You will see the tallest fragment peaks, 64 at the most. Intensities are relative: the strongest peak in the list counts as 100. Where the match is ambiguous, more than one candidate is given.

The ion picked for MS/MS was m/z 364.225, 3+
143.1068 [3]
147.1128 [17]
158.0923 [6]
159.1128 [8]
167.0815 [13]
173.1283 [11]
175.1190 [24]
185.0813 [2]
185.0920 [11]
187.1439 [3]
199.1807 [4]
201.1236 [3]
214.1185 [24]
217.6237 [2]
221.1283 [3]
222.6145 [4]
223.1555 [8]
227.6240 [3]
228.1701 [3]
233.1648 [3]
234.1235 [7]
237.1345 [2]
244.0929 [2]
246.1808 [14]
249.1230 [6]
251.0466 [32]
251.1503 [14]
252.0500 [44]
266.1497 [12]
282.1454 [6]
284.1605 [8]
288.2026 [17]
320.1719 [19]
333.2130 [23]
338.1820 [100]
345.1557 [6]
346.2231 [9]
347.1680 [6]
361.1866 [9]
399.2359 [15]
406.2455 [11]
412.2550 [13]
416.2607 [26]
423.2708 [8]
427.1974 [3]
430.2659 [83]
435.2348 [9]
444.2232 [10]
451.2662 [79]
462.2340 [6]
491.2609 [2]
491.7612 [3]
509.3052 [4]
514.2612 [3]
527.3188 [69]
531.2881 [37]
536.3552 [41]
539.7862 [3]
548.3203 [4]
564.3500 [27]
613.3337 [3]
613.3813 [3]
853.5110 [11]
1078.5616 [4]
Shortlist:
  SIHILPPSVK (confidence 0.99)
PTMs: none
Chemical formula: C51H87N13O13
Bonds covered: 8 of 9
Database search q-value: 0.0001
Species: Mus musculus
Observed mass: 1089.653 Da
Order not fixed by the main ion series: S1-I2
Ion assignments:
* 147.1128 = y1
* 167.0815 = int(PS-H2O)
* 173.1283 = a2
* 185.0920 = int(PS)
* 201.1236 = b2
* 223.1555 = int(IH-CO)
* 228.1701 = y2-H2O
* 246.1808 = y2
* 251.1503 = int(IH)
* 266.1497 = int(PSV-H2O)
* 282.1454 = int(PPS)
* 284.1605 = int(PSV)
* 320.1719 = b3-H2O
* 333.2130 = y3
* 338.1820 = b3
* 412.2550 = y4-H2O
* 423.2708 = a4
* 430.2659 = y4
* 451.2662 = b4
* 509.3052 = y5-H2O
* 527.3188 = y5
* 536.3552 = a5
* 564.3500 = b5

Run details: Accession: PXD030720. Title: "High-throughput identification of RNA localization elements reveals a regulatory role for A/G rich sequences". The sample comes from Mus musculus. Desthiobiotinylated in vitro transcribed RNA probes on streptavidin beads incubated with differentiated CAD or N2a cell lysate; eluates TCA-precipitated, microwave-assisted trypsin digestion; nanoAcquity UPLC with Q Exactive, HCD; MaxQuant label-free. Protease: trypsin. For these measurements the instrument was Q Exactive HF. These are deconvoluted peaks, so an ion of higher charge, the precursor included, can appear at its 1+ m/z.